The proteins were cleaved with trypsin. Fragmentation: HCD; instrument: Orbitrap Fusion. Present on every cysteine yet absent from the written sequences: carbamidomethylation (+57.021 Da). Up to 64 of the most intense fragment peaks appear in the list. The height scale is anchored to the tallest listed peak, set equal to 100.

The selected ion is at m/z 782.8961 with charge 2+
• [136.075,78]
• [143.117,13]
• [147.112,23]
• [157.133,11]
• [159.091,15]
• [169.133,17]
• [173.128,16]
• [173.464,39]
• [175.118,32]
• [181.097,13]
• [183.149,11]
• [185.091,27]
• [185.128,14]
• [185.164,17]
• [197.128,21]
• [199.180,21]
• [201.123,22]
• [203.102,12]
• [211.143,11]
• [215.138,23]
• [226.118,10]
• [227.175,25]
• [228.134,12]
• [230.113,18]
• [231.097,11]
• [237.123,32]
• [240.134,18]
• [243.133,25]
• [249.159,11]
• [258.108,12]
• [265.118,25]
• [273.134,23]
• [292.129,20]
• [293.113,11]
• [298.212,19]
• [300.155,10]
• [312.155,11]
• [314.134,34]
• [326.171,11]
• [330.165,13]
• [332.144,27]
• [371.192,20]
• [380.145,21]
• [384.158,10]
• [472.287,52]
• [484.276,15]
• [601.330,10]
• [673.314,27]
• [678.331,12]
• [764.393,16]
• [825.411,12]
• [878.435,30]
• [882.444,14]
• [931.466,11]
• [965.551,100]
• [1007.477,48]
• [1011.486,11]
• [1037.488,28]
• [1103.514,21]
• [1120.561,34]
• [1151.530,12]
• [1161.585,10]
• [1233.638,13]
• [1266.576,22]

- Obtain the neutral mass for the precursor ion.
  First m/z − 1.00728, then × 2: 1563.778 Da.

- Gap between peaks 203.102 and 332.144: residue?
  Here the gap is 129.042, a match for glutamate (E) with its residue mass of 129.043.

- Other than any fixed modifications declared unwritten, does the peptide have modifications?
  None.

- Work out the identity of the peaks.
  136.075 is immonium Y, 175.118 is y1, 185.091 is b2-18, 203.102 is b2, 314.134 is b3-18, 332.144 is b3, 472.287 is y4, 601.330 is y5, 764.393 is y6, 878.435 is y7, 1007.477 is y8, 1120.561 is y9, 1233.638 is y10

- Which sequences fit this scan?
  TTELLENYEPSLR
Conf.: 99%
Next best: none in contention

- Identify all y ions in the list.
  y1, y4, y5, y6, y7, y8, y9 and y10.

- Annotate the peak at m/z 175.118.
  That's y1 at m/z 175.118, in other words the last residue (R), charge 1+.

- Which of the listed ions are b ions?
  b2 and b3.

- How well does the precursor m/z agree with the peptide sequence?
  Calc. m/z 782.8963, error -0.3 ppm.